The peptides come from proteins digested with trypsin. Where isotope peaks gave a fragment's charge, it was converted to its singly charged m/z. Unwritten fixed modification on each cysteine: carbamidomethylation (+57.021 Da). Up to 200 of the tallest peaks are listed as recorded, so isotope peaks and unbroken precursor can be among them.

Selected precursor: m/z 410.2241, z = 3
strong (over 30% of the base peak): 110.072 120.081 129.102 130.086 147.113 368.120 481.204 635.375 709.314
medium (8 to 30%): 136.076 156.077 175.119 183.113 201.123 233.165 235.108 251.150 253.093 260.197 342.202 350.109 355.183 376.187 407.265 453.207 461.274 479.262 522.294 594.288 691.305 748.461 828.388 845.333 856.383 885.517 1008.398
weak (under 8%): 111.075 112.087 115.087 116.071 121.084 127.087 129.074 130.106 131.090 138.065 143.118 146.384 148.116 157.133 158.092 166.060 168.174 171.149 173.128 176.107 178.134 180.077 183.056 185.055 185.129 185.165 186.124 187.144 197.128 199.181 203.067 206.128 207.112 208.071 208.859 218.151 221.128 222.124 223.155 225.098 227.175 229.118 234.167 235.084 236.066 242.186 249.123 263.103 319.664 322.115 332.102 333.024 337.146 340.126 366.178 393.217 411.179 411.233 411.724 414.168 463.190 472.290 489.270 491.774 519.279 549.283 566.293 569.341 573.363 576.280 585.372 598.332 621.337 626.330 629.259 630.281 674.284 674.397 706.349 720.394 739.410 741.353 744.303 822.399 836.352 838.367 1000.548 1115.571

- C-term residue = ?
  Lysine, symbol K.

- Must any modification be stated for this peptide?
  Yes. On the peptide: deamidation on N3.

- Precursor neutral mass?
  By the relation M = (m/z − 1.00728) × 3, M is 1227.650 Da.

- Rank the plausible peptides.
  LDN(+0.98)HLLDFIK (confidence 0.99)

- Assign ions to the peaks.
  110.072 is immonium H, 111.075 is immonium H+i, 120.081 is immonium F, 121.084 is immonium F+i, 129.102 is y1-18, 130.086 is y1-17, 130.106 is y1-18+i, 131.090 is y1-17+i, 147.113 is y1, 148.116 is y1+i, 199.181 is int(LL-28), 201.123 is a2, 223.155 is int(HL-28), 225.098 is int(N(+0.98)H-28), 227.175 is int(LL), 229.118 is b2, 235.108 is int(DF-28), 242.186 is y2-18, 251.150 is int(HL), 253.093 is int(N(+0.98)H), 260.197 is y2, 263.103 is int(DF), 342.202 is int(LLD), 366.178 is int(N(+0.98)HL), 368.120 is int(DN(+0.98)H), 376.187 is int(LDF), 407.265 is y3, 453.207 is a4, 463.190 is b4-18, 479.262 is int(N(+0.98)HLL), 481.204 is b4, 489.270 is int(LLDF), 491.774 is y8-18(2+), 522.294 is y4, 549.283 is y9-18(2+), 566.293 is a5, 576.280 is b5-18, 594.288 is b5, 635.375 is y5, 748.461 is y6, 822.399 is b7, 885.517 is y7, 1000.548 is y8, 1115.571 is y9

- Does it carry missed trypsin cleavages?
  Count: 0.

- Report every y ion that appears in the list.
  y1, y2, y3, y4, y5, y6, y7, y8 and y9.